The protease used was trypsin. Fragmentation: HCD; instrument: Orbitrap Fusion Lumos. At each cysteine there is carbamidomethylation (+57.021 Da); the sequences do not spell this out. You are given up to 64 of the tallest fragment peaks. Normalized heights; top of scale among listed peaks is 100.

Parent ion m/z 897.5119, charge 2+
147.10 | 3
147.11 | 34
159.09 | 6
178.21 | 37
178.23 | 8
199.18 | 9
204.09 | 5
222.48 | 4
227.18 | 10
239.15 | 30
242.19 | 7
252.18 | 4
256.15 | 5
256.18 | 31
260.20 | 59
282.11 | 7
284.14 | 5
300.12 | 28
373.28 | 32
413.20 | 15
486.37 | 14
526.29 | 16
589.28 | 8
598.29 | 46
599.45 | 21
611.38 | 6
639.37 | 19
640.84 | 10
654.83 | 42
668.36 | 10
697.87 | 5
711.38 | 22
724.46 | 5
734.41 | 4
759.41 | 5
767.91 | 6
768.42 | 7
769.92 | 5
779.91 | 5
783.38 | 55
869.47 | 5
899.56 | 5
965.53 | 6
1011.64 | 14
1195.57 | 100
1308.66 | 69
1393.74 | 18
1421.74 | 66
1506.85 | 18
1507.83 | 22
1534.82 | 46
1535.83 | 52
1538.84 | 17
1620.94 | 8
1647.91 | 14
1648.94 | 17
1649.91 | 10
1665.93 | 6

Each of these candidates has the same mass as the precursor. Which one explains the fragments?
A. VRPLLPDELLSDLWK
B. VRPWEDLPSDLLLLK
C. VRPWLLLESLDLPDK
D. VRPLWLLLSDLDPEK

The answer is B, VRPWEDLPSDLLLLK. Match counts for b and y ions: 5 for A, 20 for B, 5 for C and 5 for D.

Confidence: confident, 99%
Labelled peaks: 147.11: y1, 260.20: y2, 373.28: y3, 486.37: y4, 599.45: y5, 1011.64: y9, 1538.84: y13, 769.92: y13++, 256.18: b2, 668.36: b5, 783.38: b6, 1195.57: b10, 598.29: b10++, 1308.66: b11, 654.83: b11++, 1421.74: b12, 711.38: b12++, 1534.82: b13, 767.91: b13++, 1647.91: b14, 242.19: y2-H2O, 239.15: b2-NH3, 589.28: b10-H2O++, 759.41: b13-NH3++, 1393.74: a12, 199.18: LL-CO internal, 227.18: LL internal, 282.11: PSD-H2O internal, 284.14: PW internal, 300.12: PSD internal, 413.20: DLPS internal, 526.29: PSDLL internal, 639.37: PSDLLL internal, 159.09: W immonium, 768.42: b13++ iso1, 1535.83: b13 iso1